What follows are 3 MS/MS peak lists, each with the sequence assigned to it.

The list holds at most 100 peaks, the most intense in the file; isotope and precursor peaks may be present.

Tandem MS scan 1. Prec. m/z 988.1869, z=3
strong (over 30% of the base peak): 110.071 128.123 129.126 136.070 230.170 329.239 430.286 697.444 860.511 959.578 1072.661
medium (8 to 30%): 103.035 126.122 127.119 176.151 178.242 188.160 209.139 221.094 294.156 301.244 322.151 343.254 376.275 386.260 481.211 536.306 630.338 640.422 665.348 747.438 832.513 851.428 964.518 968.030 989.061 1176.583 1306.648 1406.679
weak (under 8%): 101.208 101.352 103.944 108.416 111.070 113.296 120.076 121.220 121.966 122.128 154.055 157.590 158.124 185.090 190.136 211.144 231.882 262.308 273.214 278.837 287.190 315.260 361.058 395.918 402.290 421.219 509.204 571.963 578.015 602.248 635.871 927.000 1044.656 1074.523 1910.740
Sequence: (tmt)-VTPLGYVLPSHVTEEM(ox)LWEC(cam)K(tmt)
Confidence: 0.99
Molecular formula: C129[13C]8H214N28[15N]2O38S2; Explained intensity: 66%; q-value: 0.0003
Ions assigned: 110.071 imm. H, 126.122 tag reporter, 127.119 tag reporter, 128.123 tag reporter, 129.126 tag reporter, 185.090 int(PS), 211.144 int(PL), 221.094 int(GY), 230.170 tag ion, 301.244 a1+, 322.151 int(PSH), 329.239 b1+, 376.275 y1+, 402.290 a2+, 421.219 int(PSHV), 430.286 b2+, 536.306 y2+, 640.422 b4+, 665.348 y3+, 697.444 b5+, 832.513 a6+, 851.428 y4+, 860.511 b6+, 959.578 b7+, 964.518 y5+, 1072.661 b8+, 1406.679 y9-CH4SO+

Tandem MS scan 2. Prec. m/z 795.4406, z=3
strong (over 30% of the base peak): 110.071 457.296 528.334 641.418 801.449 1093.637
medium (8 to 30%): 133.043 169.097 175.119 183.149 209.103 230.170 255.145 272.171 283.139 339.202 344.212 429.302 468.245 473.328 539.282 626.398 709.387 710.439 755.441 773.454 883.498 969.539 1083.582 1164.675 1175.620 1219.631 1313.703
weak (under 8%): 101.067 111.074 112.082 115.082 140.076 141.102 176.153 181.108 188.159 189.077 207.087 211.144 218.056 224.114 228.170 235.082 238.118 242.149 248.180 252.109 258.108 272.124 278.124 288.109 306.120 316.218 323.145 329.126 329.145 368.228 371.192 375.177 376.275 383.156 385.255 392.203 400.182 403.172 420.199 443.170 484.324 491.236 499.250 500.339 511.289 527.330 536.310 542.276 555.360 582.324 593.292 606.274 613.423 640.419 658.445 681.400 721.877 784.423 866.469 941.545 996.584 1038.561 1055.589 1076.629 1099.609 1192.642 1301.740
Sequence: (tmt)-NLALC(cam)PANHAPLQEAAVIPR
Confidence: 0.99
Molecular formula: C102[13C]4H175N30[15N]O29S; Explained intensity: 80%; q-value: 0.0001
Ions assigned: 110.071 imm. H, 111.074 imm. H iso1, 133.043 imm. C(cam), 141.102 int(PA-CO), 169.097 int(PA), 175.119 y1+, 181.108 int(HA-CO), 183.149 int(PL-CO), 209.103 int(HA), 211.144 int(PL), 224.114 int(NH-CO), 230.170 tag ion, 242.149 int(LQ), 252.109 int(NH), 255.145 y2-NH3+, 258.108 int(QE), 272.124 int(EAA), 272.171 y2+, 283.139 int(PAN), 316.218 a1+, 323.145 int(ANH), 329.126 int(C(cam)PA), 329.145 int(QEA), 339.202 int(PLQ), 344.212 b1+, 368.228 y3-NH3+, 371.192 int(LQE), 385.255 y3+, 400.182 int(QEAA), 420.199 int(PANH), 429.302 a2+, 443.170 int(C(cam)PAN), 457.296 b2+, 468.245 int(PLQE), 484.324 y4+, 491.236 int(PANHA), 500.339 a3+, 528.334 b3+, 539.282 int(PLQEA), 555.360 y5+, 613.423 a4+, 626.398 y6+, 641.418 b4+, 755.441 y7+, 773.454 a5+, 784.423 b5-NH3+, 801.449 b5+, 866.469 y8-NH3+, 883.498 y8+, 941.545 a7+, 969.539 b7+, 996.584 y9+, 1055.589 a8+, 1083.582 b8+, 1093.637 y10+, 1164.675 y11+, 1301.740 y12+

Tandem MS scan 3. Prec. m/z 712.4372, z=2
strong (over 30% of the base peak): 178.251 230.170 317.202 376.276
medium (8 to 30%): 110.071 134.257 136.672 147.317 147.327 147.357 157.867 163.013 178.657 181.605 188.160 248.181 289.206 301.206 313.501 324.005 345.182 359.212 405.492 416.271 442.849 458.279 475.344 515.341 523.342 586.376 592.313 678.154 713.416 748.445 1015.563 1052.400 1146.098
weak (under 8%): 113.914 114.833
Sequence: (tmt)-SVVAPEHVK(tmt)
Confidence: 0.99
Molecular formula: C59[13C]8H112N14[15N]2O17; Explained intensity: 42%; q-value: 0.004
Ions assigned: 110.071 imm. H, 230.170 tag ion, 289.206 a1+, 317.202 b1+, 376.276 y1+, 416.271 b2+, 475.344 y2+, 515.341 b3+, 586.376 b4+

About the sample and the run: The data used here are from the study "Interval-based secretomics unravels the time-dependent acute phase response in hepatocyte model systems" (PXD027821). Organism(s): Homo sapiens. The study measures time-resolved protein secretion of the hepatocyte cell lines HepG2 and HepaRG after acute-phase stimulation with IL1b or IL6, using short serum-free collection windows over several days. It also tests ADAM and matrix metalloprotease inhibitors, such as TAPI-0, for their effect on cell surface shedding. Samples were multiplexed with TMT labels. Secretomes dried, processed by SP3, digested with trypsin/LysC, TMT-labelled, pooled, high-pH reversed-phase fractionated into 8 fractions; nanoLC C18 50 cm, DDA on Q Exactive Plus or Orbitrap Fusion Lumos. The protein sample was treated with trypsin for digestion.